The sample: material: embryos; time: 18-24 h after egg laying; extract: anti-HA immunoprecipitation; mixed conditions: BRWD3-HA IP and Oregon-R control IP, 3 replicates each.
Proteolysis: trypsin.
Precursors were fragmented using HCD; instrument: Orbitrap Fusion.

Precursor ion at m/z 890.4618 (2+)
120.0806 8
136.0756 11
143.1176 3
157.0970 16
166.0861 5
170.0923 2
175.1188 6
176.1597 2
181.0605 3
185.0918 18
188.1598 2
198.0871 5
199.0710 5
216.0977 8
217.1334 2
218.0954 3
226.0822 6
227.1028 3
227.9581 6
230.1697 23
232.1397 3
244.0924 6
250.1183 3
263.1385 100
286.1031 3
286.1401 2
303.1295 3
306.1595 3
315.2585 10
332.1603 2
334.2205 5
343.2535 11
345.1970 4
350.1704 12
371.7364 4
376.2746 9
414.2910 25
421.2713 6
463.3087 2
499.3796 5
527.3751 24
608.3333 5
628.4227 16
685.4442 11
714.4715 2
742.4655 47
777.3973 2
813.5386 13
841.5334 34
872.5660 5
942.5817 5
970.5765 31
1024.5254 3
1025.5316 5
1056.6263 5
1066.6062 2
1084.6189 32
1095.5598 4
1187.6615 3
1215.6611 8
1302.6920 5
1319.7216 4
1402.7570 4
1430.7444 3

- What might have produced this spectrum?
  1) [TMT6plex]-IALTGGVENMSQSPF 99%

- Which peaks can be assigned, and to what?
  263.14 is y2; 742.47 is b6; 841.53 is b7; 1084.62 is b9; 970.58 is b8; 414.29 is b2; 527.38 is b3; 230.17 is cleaved tag; 185.09 is SP internal; 628.42 is b4; 157.10 is GV internal; 813.54 is a7; 350.17 is y3; 685.44 is b5; 343.25 is b1; 315.26 is a1; 1215.66 is b10; 120.08 is imm. F; 216.10 is SQ internal; 226.08 is EN-H2O internal; 244.09 is EN internal; 1302.69 is b11; 1056.63 is a9; 198.09 is SQ-H2O internal; 499.38 is a3; 942.58 is a8; 166.09 is y1; 1402.76 is a12; 1430.74 is b12; 303.13 is SQS internal; 1187.66 is a10; 332.16 is y3-H2O; 286.14 is GVE internal; 1066.61 is b9-H2O; 714.47 is a6